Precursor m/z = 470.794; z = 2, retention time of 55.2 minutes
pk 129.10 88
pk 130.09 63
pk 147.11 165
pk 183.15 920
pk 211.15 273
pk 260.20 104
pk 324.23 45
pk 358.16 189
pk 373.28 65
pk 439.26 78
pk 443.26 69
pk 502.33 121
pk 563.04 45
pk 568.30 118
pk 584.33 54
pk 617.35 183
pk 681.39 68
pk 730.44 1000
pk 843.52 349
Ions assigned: y1 +K 147.11, y2 +L 260.20, y3 +L 373.28, y4 +E 502.33, y5 +D 617.35, y6 +L 730.44, y7 +I 843.52, b2 +PI 211.15, b3 +L 324.23, b4 +D 439.26, b5 +E 568.30, b6 +L 681.39, y1-H2O 129.10, y1-NH3 130.09, a2 183.15, internal LDE 358.16
Proposed sequence: PILDELLK - secure, 98%
Formula: C44H77N9O13 | Calculated monoisotopic mass: 939.5641 Da | Intensity explained: 96% | Bonds covered: 7 of 7 | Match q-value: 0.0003 | Precursor neutral mass: 939.573 Da | Specificity: one end was not made by the enzyme | Order taken from the database: none

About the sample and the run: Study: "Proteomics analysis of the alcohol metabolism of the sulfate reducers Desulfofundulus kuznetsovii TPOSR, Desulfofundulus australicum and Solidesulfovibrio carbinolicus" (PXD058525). Label-free proteomics of sulfate-reducing bacteria grown on different alcohols as electron donors, with lactate as a non-alcohol control, to identify the alcohol dehydrogenases and aldehyde oxidoreductases used. Desulfofundulus kuznetsovii TPOSR was grown on methanol, ethanol, propanediols, butanol, pentanol and heptanol, with and without cobalt and vitamin B12. Desulfofundulus australicum and Solidesulfovibrio carbinolicus were grown on methanol, ethanol and lactate, in biological triplicates. The sample: material: cells; genotype: wild type; treatment: electron donor: methanol; dose: 20 mM; medium: sulfate basal medium with cobalt and vitamin B12; time: mid-exponential phase. Proteins were digested with trypsin. The instrument was Orbitrap Exploris 480, and the fragmentation method was HCD.